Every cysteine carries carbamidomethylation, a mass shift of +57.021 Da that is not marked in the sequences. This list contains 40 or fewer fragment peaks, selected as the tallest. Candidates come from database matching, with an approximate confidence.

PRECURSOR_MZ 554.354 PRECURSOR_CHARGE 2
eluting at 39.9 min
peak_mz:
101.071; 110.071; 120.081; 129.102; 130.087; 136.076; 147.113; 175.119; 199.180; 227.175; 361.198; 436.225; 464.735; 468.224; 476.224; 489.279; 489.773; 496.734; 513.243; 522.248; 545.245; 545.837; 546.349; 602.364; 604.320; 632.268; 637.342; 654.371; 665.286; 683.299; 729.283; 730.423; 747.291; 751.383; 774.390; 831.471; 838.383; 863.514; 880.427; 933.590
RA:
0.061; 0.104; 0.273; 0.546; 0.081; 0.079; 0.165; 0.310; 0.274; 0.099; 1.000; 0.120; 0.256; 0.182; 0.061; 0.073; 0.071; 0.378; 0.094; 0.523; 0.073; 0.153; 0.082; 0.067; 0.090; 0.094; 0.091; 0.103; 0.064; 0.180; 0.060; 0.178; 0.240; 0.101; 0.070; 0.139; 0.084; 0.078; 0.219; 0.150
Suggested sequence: KVLLPRPER (high, 90%)
Share of listed intensity explained: 13% | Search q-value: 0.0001 | Taxon: Bacteroides intestinalis | Neutral mass: 1106.693 Da | Order not shown by the fragments: K1-L4, P5-E8
Ions assigned:
175.12  y(1)
545.84  prec-NH3++
637.34  y(5)-NH3
654.37  y(5)
863.51  y(7)-NH3
933.59  b(8)
Likely interfering peptide: GAFTGAIGERK (2+), giving y(1) 147.11, y(4) 489.28, y(5) 602.36, y(7) 730.42, y(8) 831.47

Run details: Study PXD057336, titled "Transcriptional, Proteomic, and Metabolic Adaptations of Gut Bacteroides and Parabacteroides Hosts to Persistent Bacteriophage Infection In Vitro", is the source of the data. Enzyme: trypsin. Instrument: Orbitrap Exploris 480; fragmentation: HCD.